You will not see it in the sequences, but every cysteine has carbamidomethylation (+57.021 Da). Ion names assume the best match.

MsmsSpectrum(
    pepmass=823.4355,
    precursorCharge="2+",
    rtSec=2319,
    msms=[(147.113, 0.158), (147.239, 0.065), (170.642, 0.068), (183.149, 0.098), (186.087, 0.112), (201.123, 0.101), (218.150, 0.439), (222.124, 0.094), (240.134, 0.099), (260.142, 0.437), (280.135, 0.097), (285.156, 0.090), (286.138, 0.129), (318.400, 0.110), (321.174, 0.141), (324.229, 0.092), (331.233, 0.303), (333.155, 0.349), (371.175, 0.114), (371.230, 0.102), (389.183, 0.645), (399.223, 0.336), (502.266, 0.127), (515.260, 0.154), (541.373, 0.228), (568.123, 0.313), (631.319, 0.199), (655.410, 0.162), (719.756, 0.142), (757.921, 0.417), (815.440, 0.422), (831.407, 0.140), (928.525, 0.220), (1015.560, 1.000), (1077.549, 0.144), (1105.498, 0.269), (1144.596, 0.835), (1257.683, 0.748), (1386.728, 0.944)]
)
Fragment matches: 147.113 (y_1 +K), 218.150 (y_2 +A), 331.233 (y_3 +I), 541.373 (y_5 +PI), 655.410 (y_6 +N), 815.440 (y_7 +C), 928.525 (y_8 +I), 1015.560 (y_9 +S), 1144.596 (y_10 +E), 1257.683 (y_11 +L), 1386.728 (y_12 +E), 757.921 (y_13^2+ +K), 260.142 (b_2 +MK), 389.183 (b_3 +E), 502.266 (b_4 +L), 631.319 (b_5 +E), 1105.498 (b_9), 201.123 (y_2-NH3), 371.175 (b_3-H2O), 324.229 (PII internal), 371.230 (KEL internal)
Best match: MKELESICNPIIAK
Confidence: high, 99%
PTMs: only the fixed ones
Elemental formula: C71H124N18O22S2
Monoisotopic mass: 1644.8579 Da
Precursor error: -0.9 ppm
Observed mass: 1644.856 Da

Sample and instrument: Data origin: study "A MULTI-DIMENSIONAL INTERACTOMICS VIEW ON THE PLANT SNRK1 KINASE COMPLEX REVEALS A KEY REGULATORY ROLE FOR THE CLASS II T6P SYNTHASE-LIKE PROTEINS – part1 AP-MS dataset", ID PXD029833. Sample origin: Arabidopsis thaliana. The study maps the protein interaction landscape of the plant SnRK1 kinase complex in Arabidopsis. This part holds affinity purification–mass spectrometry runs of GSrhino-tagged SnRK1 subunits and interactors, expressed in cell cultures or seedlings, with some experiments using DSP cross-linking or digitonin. GSrhino tag affinity purification on IgG magnetic beads from total protein extracts (some with DSP cross-linking or digitonin, or TAP), on-bead or in-solution Trypsin/Lys-C digestion, label-free LC-MS/MS on LTQ Orbitrap Velos or Q Exactive. Digestion enzyme: trypsin.